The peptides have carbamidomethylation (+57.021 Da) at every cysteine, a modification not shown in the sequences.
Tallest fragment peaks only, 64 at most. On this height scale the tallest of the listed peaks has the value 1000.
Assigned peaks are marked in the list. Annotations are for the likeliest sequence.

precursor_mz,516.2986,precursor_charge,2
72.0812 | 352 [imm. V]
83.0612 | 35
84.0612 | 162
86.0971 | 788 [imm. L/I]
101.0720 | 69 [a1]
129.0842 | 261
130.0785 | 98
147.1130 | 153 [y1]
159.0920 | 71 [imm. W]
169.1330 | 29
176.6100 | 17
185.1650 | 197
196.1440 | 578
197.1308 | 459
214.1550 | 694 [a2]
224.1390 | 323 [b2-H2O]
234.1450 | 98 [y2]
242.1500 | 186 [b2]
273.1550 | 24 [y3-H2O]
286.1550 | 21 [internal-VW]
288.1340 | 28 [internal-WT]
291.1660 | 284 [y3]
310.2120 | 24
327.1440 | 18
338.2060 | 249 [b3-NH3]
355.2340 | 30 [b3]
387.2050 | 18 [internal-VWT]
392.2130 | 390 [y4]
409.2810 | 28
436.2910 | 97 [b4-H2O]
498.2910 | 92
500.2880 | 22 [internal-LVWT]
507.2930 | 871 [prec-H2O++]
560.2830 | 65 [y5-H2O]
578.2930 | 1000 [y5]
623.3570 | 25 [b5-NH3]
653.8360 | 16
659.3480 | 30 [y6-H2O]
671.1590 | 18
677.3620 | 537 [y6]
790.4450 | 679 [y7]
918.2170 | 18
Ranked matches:
1. QILVWTGSK: 99%
Calculated monoisotopic mass: 1030.5811 Da | Matched intensity: 78% | Bond coverage: 7 of 8 | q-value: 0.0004 | Protein match: Vitellogenin-A1 (LOC108714181, A0A1L8GLM1) | Residues: 260-268 | Residues whose order the peaks leave open: Q1-I2

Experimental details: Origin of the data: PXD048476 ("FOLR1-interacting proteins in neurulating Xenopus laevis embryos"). The sample is from Xenopus laevis. Cleavage enzyme: trypsin. Measured on Q Exactive.